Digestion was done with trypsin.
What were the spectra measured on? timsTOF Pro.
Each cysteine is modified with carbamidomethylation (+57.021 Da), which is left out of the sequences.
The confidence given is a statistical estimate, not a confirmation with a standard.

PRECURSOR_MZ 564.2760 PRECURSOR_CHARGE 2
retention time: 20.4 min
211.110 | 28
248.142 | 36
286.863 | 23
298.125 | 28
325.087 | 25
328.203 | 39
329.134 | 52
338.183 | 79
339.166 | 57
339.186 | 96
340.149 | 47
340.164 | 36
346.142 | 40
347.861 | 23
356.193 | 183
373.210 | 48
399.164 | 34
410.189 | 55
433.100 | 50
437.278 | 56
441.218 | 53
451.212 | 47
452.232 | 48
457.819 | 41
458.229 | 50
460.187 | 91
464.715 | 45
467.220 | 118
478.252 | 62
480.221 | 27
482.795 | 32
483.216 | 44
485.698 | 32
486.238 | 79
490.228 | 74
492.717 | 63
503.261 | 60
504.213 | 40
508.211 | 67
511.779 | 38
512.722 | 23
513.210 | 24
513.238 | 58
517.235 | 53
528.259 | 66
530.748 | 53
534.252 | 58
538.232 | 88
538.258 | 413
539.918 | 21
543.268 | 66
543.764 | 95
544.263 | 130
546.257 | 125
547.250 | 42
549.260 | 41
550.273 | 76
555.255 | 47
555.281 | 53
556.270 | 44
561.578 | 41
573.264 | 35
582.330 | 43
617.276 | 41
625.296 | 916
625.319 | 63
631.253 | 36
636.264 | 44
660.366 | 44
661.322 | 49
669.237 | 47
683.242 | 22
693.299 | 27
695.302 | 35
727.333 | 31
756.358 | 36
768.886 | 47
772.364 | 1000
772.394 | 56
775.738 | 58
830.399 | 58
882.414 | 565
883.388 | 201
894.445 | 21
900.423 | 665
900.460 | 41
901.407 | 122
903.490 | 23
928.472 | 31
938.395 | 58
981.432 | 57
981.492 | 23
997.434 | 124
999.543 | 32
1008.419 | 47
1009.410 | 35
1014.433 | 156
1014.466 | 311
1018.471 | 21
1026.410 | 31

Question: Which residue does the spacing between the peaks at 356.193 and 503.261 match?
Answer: A gap of 147.068 fits phenylalanine (F), residue mass 147.068.

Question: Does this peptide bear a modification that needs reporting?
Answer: Negative.

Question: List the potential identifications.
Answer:
* LNQFSAEYR (0.99)

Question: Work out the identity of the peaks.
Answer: 211.110 b2-NH3, 328.203 a3, 338.183 y2, 339.166 b3-NH3, 356.193 b3, 467.220 y3, 486.238 b4-NH3, 503.261 b4, 538.258 y4, 555.281 precursor-H2O(2+), 573.264 b5-NH3, 625.296 y5, 661.322 b6, 772.364 y6, 882.414 y7-H2O, 883.388 y7-NH3, 900.423 y7, 997.434 y8-NH3, 1014.466 y8

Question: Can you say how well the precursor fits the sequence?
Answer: With a calculated m/z of 564.2776, the error comes to -2.9 ppm.

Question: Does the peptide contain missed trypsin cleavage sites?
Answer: The peptide contains none.

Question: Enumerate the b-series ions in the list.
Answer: b3, b4 and b6.

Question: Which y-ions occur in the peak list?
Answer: y2, y3, y4, y5, y6, y7 and y8.